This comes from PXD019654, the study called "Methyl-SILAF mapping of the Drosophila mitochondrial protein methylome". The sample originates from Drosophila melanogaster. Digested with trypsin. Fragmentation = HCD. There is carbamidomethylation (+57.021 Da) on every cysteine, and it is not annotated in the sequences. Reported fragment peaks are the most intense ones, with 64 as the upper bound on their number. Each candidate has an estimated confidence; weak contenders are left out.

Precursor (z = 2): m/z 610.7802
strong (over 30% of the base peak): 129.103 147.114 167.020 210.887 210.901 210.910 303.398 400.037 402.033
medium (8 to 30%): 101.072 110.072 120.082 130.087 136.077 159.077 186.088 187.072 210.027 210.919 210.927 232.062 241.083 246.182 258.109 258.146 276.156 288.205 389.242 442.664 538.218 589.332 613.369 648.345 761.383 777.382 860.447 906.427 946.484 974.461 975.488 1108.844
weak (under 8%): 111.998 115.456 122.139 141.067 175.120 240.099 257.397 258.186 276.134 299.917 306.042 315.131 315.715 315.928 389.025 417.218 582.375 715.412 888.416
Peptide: GEQEECVLEK (very high)
Modified residues: only the fixed ones
Formula: C49H81N13O21S
Calculated monoisotopic mass: 1219.5391 Da
Bond coverage: 7 of 9
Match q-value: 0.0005
Organism: Drosophila melanogaster
Precursor neutral mass: 1219.546 Da
Fragment ions:
m/z 129.103: y1-H2O
m/z 147.114: y1
m/z 101.072: imm(Q)
m/z 906.427: y7
m/z 777.382: y6
m/z 159.077: a2
m/z 389.242: y3
m/z 130.087: y1-NH3
m/z 648.345: y5
m/z 187.072: b2
m/z 258.146: y2-H2O
m/z 276.156: y2
m/z 888.416: y7-H2O
m/z 315.131: b3